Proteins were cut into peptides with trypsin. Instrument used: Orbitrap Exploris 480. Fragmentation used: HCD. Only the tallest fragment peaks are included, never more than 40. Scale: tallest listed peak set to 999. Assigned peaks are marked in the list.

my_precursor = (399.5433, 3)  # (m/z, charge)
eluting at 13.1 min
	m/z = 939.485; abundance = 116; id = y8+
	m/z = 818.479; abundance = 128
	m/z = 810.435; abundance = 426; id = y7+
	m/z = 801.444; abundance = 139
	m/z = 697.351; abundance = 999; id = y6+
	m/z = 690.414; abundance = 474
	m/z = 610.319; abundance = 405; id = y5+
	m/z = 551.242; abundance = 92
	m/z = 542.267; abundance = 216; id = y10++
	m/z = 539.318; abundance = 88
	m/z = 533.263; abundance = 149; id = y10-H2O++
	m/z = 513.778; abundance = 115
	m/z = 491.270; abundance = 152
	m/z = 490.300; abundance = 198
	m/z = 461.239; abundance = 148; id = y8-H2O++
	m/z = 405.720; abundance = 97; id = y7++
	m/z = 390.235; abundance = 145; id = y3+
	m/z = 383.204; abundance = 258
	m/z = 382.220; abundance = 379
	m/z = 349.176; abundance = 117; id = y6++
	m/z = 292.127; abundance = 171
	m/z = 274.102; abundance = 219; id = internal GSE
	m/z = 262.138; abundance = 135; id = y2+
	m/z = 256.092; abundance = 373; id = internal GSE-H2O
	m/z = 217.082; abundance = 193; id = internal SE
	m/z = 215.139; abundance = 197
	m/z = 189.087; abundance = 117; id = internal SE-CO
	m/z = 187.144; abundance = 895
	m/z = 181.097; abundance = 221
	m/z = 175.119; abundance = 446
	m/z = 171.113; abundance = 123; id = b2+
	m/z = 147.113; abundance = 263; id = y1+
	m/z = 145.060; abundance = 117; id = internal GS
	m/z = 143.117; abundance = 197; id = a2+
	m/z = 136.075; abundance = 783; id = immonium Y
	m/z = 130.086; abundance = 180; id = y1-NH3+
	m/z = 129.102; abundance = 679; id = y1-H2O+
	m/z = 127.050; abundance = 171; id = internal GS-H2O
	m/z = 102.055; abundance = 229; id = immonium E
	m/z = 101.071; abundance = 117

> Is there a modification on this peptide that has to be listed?
Modifications to report: none.

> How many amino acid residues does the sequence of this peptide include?
Number of residues: 11.

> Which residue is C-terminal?
Lysine, symbol K.

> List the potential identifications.
1. LGSELSGYKDK (confidence 99%)

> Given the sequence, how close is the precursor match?
Theoretical m/z = 399.5434, thus error = -0.3 ppm.